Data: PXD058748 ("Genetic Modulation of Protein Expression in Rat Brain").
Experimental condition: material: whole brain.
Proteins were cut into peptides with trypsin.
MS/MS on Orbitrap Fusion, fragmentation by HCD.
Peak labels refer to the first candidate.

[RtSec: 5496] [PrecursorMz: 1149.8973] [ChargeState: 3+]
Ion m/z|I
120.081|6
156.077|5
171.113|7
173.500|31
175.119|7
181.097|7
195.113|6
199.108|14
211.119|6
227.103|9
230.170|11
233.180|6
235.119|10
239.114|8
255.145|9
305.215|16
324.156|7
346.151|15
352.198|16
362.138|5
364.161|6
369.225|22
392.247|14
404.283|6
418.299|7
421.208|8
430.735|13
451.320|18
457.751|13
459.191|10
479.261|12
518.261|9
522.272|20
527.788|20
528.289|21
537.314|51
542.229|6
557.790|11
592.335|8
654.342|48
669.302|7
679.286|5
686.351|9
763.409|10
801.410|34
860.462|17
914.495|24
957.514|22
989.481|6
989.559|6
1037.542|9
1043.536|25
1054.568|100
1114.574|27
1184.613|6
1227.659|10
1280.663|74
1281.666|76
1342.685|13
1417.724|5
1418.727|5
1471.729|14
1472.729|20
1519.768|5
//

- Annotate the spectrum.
  y1 (175.119), y3 (369.225), y5 (537.314), y7 (763.409), y8 (860.462), y8(2+) (430.735), y9 (957.514), y9(2+) (479.261), y10 (1054.568), y10(2+) (527.788), y12 (1280.663), y13 (1417.724), b1 (392.247), b3 (654.342), b4 (801.410), b5 (914.495), b6 (1043.536), b7 (1114.574), b8 (1227.659), b9 (1342.685), b10 (1471.729), y2-17 (255.145), y3-17 (352.198), y10-17 (1037.542), PT-28 internal (171.113), PT-18 internal (181.097), PP internal (195.113), PT internal (199.108), TH-28 internal (211.119), EP internal (227.103), HP internal (235.119), TH internal (239.114), PEP internal (324.156), HPE-18 internal (346.151), TME internal (362.138), HPE internal (364.161), PEPP internal (421.208), EPTM internal (459.191), PEPPP internal (518.261), Imm-F (120.081), whole tag (305.215), y10(2+) M+1 (528.289), y12 M+1 (1281.666), y13 M+1 (1418.727), b10 M+1 (1472.729)

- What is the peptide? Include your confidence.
  [TMTpro]-SFDFLEALDEPTMETHPEPPPPEPAPPR - 99%